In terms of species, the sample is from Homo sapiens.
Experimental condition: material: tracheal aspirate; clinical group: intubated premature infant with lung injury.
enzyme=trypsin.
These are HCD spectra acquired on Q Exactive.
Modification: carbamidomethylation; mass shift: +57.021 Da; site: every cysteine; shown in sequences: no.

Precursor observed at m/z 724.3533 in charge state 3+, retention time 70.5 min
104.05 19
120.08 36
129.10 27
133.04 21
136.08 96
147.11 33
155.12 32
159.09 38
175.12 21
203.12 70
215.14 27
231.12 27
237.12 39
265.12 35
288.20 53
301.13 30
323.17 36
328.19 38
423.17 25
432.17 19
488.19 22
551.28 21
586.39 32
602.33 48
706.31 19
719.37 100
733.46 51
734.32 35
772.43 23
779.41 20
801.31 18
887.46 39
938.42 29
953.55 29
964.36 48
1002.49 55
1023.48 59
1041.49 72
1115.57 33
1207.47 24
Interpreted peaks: 133.04 [imm C(cam)] | 136.08 [imm Y] | 175.12 [y1] | 215.14 [a2] | 323.17 [int(PPQ)] | 551.28 [int(PPQID)] | 602.33 [y5] | 719.37 [y13^2+] | 734.32 [b6] | 772.43 [y7] | 887.46 [y8] | 1002.49 [y9] | 1115.57 [y10]
Peptide candidates:
#1 EIYCPAPPQIDN[Deamidated]GIIQGER (high, 90%)
Modifications: deamidation on N12
Mass error: +0.7 ppm
Intensity explained: 37%
Protein: Complement decay-accelerating factor (CD55, P08174)
Protein positions: 222-240
Species: Homo sapiens
Measured neutral mass: 2170.038 Da
Order not fixed by the main ion series: E1-A6, P7-Q9, G13-I14, I15-E18